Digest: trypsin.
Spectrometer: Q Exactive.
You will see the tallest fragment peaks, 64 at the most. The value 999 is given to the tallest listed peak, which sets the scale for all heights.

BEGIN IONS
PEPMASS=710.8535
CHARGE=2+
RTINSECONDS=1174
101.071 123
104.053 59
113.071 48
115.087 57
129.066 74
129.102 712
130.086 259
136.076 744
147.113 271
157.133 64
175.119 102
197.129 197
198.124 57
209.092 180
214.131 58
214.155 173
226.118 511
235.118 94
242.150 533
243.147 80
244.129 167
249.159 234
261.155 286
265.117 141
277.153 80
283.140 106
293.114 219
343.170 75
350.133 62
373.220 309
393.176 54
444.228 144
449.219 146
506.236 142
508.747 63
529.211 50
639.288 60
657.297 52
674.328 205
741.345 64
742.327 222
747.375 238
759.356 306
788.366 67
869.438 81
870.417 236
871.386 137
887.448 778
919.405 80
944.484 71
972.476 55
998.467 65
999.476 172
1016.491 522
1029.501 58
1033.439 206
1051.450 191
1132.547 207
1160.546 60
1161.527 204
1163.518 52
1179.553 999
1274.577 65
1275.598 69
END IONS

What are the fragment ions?
m/z 147.113: y1 +K
m/z 261.155: y2 +N
m/z 449.219: y4 +GM
m/z 674.328: y6 +PQ
m/z 887.448: y8 +GR
m/z 444.228: y8++
m/z 1016.491: y9 +E
m/z 508.747: y9++
m/z 1179.553: y10 +Y
m/z 129.066: b2 +GA
m/z 242.150: b3 +I
m/z 747.375: b7
m/z 972.476: b9 +PQ
m/z 1029.501: b10 +G
m/z 1160.546: b11 +M
m/z 1274.577: b12 +N
m/z 129.102: y1-H2O
m/z 130.086: y1-NH3
m/z 244.129: y2-NH3
m/z 657.297: y6-NH3
m/z 870.417: y8-NH3
m/z 998.467: y9-H2O
m/z 999.476: y9-NH3
m/z 1275.598: y11-NH3
m/z 101.071: a2
m/z 214.155: a3
m/z 1132.547: a11
m/z 198.124: internal-PQ-CO
m/z 214.131: internal-GR
m/z 226.118: internal-PQ
m/z 249.159: internal-IY-CO
m/z 265.117: internal-YE-CO
m/z 277.153: internal-IY
m/z 283.140: internal-PQG
m/z 293.114: internal-YE
m/z 343.170: internal-EGR
m/z 350.133: internal-YEG
m/z 506.236: internal-YEGR
m/z 104.053: immonium M
m/z 136.076: immonium Y

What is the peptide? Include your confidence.
GAIYEGRPQGMNK
How sure: 0.99

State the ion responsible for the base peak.
Ion: y10. m/z: 1179.553. Corresponds to the last 10 residues (YEGRPQGMNK), charge 1+.

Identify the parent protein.
Malic enzyme, NAD binding domain protein (BG04_24, A0A0B6ADQ4), residues 218 to 230.

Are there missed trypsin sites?
No, none.